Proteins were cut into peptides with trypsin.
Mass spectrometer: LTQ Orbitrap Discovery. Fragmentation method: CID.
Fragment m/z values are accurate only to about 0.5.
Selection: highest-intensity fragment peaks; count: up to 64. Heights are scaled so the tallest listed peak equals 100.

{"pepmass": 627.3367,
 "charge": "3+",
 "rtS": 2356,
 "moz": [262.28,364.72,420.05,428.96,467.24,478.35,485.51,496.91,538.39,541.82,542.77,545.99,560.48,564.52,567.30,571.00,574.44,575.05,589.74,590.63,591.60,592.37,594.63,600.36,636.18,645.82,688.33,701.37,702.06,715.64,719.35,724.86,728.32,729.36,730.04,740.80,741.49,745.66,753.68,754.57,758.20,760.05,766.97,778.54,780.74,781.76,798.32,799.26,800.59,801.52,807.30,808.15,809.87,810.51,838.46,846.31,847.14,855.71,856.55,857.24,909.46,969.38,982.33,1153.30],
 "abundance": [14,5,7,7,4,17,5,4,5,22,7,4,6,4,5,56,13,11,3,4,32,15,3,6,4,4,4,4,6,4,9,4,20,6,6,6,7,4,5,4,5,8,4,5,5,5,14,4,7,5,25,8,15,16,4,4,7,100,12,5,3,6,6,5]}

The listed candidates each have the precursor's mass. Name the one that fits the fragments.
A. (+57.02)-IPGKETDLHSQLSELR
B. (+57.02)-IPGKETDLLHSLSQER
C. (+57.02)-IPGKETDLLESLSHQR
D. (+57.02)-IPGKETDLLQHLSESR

(D)
Matched b and y ions per candidate: 8 for A, 11 for B, 10 for C and 18 for D.

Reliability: 90%
Peak annotations: 262.28 y(2); 478.35 y(4); 485.51 y(8)^2; 541.82 y(9)^2; 571.00 y(15)^3; 574.44 y(5)-NH3; 591.60 y(5); 702.06 b(12)^2; 728.32 y(6); 729.36 y(6) isotope; 745.66 b(13)^2; 778.54 y(13)^2; 798.32 b(7) or y(14)-H2O^2; 807.30 y(14)^2; 809.87 b(14)^2; 855.71 y(15)^2